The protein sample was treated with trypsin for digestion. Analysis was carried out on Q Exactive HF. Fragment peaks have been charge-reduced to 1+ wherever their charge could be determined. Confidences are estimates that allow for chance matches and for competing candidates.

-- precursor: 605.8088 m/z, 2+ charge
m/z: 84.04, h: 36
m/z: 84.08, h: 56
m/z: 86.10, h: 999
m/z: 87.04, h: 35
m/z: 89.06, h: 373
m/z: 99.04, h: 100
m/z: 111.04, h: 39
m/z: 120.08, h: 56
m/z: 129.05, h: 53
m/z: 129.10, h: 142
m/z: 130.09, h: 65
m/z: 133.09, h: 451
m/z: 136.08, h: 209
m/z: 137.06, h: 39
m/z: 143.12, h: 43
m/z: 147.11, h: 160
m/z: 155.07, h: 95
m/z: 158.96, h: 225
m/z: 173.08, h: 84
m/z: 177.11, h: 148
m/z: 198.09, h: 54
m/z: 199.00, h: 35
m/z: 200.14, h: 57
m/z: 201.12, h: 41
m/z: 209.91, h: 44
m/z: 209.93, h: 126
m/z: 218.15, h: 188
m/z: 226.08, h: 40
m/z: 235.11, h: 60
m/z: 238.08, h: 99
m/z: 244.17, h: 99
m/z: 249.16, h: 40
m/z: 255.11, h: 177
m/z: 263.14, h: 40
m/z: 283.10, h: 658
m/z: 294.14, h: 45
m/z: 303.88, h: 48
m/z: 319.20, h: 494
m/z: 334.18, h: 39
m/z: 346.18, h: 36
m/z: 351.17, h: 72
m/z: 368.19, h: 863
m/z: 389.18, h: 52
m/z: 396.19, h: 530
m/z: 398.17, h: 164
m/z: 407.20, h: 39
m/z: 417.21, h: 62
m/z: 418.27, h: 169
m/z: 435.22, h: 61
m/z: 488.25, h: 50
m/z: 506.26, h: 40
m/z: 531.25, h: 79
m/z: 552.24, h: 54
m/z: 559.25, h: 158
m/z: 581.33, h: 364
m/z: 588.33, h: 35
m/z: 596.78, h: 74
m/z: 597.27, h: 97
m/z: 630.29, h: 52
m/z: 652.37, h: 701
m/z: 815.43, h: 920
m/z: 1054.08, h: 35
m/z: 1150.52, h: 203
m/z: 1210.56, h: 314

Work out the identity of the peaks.
a1 84.04
immonium K-NH3 84.08
immonium L/I 86.10
y1-H2O 129.10
y1-NH3 130.09
immonium Y 136.08
y1 147.11
a3 198.09
y2-H2O 200.14
y2-NH3 201.12
y2 218.15
b3 226.08
YA internal 235.11
a4 255.11
YV internal 263.14
b4 283.10
y3 319.20
GLY internal 334.18
a5 368.19
b5 396.19
YAY internal 398.17
y4 418.27
AYVT internal 435.22
a6 531.25
b6 559.25
y5 581.33
b7 630.29
y6 652.37
y7 815.43

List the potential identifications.
(-17.03)-QGGGLYAYVTAK
Probability: 99%

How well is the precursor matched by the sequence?
theoretical_mz=605.8088; error=0.0 ppm.

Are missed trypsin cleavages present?
Missed cleavages: none.

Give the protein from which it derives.
YNCE-like beta-propeller domain-containing protein (NCAV_0415, A0A2K5APS5), residues 642 to 653.

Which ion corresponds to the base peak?
m/z 86.10 = immonium L/I; the immonium ion of leucine or isoleucine.